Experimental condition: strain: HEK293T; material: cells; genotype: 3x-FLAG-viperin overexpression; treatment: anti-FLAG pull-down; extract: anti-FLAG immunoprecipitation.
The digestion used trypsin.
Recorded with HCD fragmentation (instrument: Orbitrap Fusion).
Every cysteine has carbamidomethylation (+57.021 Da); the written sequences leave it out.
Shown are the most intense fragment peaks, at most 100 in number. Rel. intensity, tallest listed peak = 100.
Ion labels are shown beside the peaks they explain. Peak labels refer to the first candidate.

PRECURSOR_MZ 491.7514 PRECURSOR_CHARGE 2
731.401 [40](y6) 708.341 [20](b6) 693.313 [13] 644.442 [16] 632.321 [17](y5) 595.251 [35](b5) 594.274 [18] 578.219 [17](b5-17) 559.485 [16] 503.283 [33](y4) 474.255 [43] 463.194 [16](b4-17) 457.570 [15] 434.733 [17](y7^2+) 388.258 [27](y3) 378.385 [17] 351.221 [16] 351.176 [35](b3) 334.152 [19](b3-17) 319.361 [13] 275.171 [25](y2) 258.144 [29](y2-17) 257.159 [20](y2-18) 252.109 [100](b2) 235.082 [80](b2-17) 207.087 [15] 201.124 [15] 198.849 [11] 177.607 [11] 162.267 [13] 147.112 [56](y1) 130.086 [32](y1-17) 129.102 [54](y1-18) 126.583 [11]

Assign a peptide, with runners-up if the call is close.
NHVEN(+0.98)LQK
Est. probability: 99%

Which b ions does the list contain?
b2, b3, b5 and b6.

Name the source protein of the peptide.
S-adenosylmethionine-dependent nucleotide dehydratase RSAD2 (RSAD2, Q8WXG1), residues 199 to 206.